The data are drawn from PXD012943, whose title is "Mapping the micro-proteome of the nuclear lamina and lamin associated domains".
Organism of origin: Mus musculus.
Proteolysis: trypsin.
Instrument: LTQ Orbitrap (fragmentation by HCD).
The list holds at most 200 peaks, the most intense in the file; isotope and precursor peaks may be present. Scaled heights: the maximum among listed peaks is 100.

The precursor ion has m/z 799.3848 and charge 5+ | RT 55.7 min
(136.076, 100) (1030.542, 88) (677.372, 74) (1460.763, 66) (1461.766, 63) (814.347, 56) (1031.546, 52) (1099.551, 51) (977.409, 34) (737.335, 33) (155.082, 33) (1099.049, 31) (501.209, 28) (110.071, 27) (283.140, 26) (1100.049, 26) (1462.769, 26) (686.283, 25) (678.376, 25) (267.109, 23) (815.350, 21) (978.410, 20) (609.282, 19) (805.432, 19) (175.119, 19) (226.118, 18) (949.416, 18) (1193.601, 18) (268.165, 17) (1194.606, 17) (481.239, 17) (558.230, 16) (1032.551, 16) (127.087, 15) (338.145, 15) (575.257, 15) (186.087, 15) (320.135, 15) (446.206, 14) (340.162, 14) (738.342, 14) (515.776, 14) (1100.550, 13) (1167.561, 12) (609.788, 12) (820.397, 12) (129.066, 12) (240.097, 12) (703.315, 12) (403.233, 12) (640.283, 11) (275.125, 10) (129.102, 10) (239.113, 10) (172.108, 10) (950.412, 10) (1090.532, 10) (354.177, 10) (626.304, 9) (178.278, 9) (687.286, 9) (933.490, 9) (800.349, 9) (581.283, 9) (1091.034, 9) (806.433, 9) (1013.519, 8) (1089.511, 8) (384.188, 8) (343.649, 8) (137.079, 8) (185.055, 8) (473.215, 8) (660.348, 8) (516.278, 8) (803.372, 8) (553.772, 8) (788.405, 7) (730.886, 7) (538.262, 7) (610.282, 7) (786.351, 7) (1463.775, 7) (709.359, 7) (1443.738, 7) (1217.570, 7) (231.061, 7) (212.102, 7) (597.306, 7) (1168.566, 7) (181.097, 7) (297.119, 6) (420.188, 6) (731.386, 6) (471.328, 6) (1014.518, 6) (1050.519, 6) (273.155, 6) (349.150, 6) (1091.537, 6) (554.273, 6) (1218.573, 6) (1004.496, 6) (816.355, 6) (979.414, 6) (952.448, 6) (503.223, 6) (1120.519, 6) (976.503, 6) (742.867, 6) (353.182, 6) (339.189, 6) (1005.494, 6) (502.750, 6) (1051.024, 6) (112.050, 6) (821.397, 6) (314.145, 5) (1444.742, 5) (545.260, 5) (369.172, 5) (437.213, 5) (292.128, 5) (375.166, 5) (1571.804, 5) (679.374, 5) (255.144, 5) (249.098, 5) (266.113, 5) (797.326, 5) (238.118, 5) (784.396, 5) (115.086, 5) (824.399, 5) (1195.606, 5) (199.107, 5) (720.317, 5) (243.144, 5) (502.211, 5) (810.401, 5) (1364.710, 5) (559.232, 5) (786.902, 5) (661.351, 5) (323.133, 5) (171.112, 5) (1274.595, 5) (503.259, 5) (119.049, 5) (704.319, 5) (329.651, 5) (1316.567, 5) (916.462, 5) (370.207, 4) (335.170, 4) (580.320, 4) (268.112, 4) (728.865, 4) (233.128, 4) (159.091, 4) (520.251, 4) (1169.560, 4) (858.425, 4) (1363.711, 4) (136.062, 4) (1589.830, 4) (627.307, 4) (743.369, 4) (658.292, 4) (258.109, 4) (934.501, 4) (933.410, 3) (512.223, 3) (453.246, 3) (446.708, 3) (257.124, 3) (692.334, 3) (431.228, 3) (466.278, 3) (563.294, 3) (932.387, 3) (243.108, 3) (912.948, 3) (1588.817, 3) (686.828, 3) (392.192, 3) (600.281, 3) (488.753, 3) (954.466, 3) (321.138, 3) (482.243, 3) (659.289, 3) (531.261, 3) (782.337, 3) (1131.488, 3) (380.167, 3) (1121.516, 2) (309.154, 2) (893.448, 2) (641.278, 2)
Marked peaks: [(136.076, "imm(Y)"), (1030.542, "y8"), (677.372, "y5"), (1460.763, "y12"), (1461.766, "y12 isotope"), (814.347, "b7"), (1031.546, "y8 isotope"), (1099.551, "y19(2+) isotope"), (977.409, "b8"), (155.082, "int. PG"), (1099.049, "y19(2+)"), (501.209, "b4"), (110.071, "imm(H)"), (283.140, "int. PGQ"), (1100.049, "y19(2+) 2nd isotope"), (1462.769, "y12 2nd isotope"), (686.283, "b6"), (678.376, "y5 isotope"), (267.109, "b2"), (815.350, "b7 isotope"), (978.410, "b8 isotope"), (805.432, "y6"), (175.119, "y1"), (226.118, "int. QP"), (949.416, "a8"), (1193.601, "y9"), (268.165, "int. PGL"), (1194.606, "y9 isotope"), (481.239, "int. PPTGQ"), (558.230, "b5"), (1032.551, "y8 2nd isotope"), (127.087, "int. PG-CO"), (338.145, "b3"), (186.087, "int. GQ"), (320.135, "b3-H2O"), (446.206, "int. QYPG"), (340.162, "int. QPN"), (515.776, "y8(2+)"), (1100.550, "y19(2+) 3rd isotope"), (640.283, "int. PYGGHQ"), (239.113, "a2"), (950.412, "a8 isotope"), (1090.532, "y19-NH3(2+)"), (354.177, "int. PQQ"), (687.286, "b6 isotope"), (933.490, "y7"), (1091.034, "y19-NH3(2+) isotope"), (806.433, "y6 isotope"), (1013.519, "y8-NH3"), (384.188, "int. PTGQ"), (343.649, "b6(2+)"), (137.079, "imm(Y) isotope"), (473.215, "a4"), (660.348, "y5-NH3"), (516.278, "y8(2+) isotope"), (788.405, "y6-NH3"), (730.886, "y12(2+)"), (786.351, "a7"), (1463.775, "y12 3rd isotope"), (1443.738, "y12-NH3"), (212.102, "int. PN"), (597.306, "y9(2+)"), (181.097, "int. PT-H2O"), (420.188, "int. QQY"), (731.386, "y12(2+) isotope"), (1014.518, "y8-NH3 isotope"), (1050.519, "y18(2+)"), (349.150, "int. YGQ"), (1091.537, "y19-NH3(2+) 2nd isotope"), (816.355, "b7 2nd isotope"), (979.414, "b8 2nd isotope"), (503.223, "int. QPNY"), (353.182, "int. GPPT"), (339.189, "y5(2+)"), (1051.024, "y18(2+) isotope"), (314.145, "int. GQQ"), (1444.742, "y12-NH3 isotope"), (437.213, "int. PGQGP"), (292.128, "int. QY"), (375.166, "int. PNY"), (1571.804, "y13-NH3"), (679.374, "y5 2nd isotope"), (249.098, "b2-H2O"), (797.326, "b7-NH3"), (1195.606, "y9 2nd isotope"), (199.107, "int. PT"), (502.211, "b4 isotope"), (1364.710, "y11 isotope"), (559.232, "b5 isotope"), (661.351, "y5-NH3 isotope"), (171.112, "int. GL"), (503.259, "int. PNYK"), (1316.567, "b12"), (916.462, "y7-NH3"), (580.320, "y4"), (268.112, "b2 isotope"), (1363.711, "y11"), (1589.830, "y13 isotope"), (658.292, "a6"), (934.501, "y7 isotope"), (512.223, "int. PYGGH"), (257.124, "int. QQ"), (431.228, "int. PGLY"), (466.278, "y3"), (563.294, "y4-NH3"), (243.108, "int. GQG"), (1588.817, "y13"), (321.138, "b3-H2O isotope"), (482.243, "int. PPTGQ isotope"), (1131.488, "b10"), (380.167, "int. GGHQ")]
Shortlist:
1. HEAYGQQYPGQGPPTGQPPYGGHQPGLYPQQPNYKR 90%
Mods: none | Molecular formula: C180H254N52O53 | Calculated monoisotopic mass: 3991.8779 Da | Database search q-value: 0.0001 | Taxon: Mus musculus | Measured neutral mass: 3991.888 Da | Order not fixed by the main ion series: H1-E2, P9-G10, Q11-G12, P13-Q17, P19-H23, G26-L27, Y34-K35